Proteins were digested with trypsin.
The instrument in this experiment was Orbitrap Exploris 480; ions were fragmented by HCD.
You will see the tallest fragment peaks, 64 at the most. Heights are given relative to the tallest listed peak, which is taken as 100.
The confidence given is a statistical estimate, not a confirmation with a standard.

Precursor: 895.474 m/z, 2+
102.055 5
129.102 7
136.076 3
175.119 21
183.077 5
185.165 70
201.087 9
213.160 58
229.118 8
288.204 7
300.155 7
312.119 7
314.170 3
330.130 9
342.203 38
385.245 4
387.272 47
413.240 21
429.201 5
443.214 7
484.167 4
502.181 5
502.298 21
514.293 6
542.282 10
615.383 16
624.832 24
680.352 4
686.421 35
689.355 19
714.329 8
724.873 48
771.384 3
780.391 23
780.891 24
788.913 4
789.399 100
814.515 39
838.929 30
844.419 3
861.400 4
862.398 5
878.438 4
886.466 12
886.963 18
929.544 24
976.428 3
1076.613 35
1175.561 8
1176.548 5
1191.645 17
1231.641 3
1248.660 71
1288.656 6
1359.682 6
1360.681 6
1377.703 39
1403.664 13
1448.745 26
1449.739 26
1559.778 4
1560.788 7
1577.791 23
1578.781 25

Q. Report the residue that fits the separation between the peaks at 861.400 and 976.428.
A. Peak-to-peak difference 115.028; matches aspartate (D), residue mass 115.027.

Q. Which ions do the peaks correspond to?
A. 789.399 y14(2+), 1248.660 y11, 185.165 a2, 213.160 b2, 724.873 y13(2+), 387.272 y3, 1377.703 y12, 814.515 y7, 342.203 b3, 1076.613 y9, 686.421 y6, 838.929 y15(2+), 1449.739 y13 M+1, 1448.745 y13, 780.891 y14-18(2+) M+1, 929.544 y8, 624.832 y11(2+), 780.391 y14-18(2+), 1577.791 y14, 502.298 y4, 413.240 b4, 175.119 y1, 689.355 y12(2+), 886.963 prec-17(2+), 1191.645 y10, 615.383 y5, 1403.664 b13, 886.466 prec-18(2+), 542.282 b5, 330.130 internal-EAE, 201.087 internal-EA, 714.329 b7, 1175.561 b11, 229.118 internal-VE, 288.204 y2, 1560.788 y14-18 M+1, 300.155 internal-VEA, 312.119 internal-EAE-18, 1360.681 y12-17, 1359.682 y12-18, 183.077 internal-EA-18, 102.055 imm(E), 429.201 internal-VEAE, 385.245 a4, 1559.778 y14-18, 680.352 y12-18(2+), 861.400 b8, 976.428 b9, 1231.641 y11-17

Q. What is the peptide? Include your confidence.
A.
1. LVEAEGDFDKAIDVLR (prob. 0.99)